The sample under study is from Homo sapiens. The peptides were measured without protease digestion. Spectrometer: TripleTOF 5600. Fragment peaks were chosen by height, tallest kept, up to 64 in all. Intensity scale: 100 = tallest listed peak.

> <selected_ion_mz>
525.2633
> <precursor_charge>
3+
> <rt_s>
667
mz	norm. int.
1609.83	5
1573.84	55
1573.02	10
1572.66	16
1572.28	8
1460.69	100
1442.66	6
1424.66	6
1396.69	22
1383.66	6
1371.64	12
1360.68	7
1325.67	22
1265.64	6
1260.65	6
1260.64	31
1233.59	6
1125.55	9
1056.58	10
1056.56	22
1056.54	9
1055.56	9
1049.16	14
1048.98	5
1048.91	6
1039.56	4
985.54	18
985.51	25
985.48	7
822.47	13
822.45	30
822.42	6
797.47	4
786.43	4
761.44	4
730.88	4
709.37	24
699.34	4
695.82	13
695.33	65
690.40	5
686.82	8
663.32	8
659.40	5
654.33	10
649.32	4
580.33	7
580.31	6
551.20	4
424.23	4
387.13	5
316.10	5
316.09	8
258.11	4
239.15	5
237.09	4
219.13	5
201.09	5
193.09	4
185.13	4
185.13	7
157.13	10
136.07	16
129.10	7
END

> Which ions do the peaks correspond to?
mz,ion
424.23,y3 +KNY
580.33,y4 +R
709.37,y5 +E
822.45,y6 +I
985.51,y7 +Y
1056.54,y8 +A
1260.64,y10 +GM[Oxidation]
695.33,y11^2 +E
1460.69,y12 +A
185.13,b2 +IA
1325.67,y11-CH4SO
1371.64,y11-H2O
686.82,y11-NH3^2
1396.69,y12-CH4SO
1442.66,y12-H2O
1260.65,b11-H2O
157.13,a2
201.09,internal AE
258.11,internal AEG
136.07,Y immonium

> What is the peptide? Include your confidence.
IAEGM[Oxidation]AYIERKNY
Posterior probability: 99%
Close rivals: -

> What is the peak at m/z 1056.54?
The ion observed at m/z 1056.54 is y8. It represents the last 8 residues (AYIERKNY), charge 1+.

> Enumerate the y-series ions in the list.
y3, y4, y5, y6, y7, y8, y10, y11 and y12.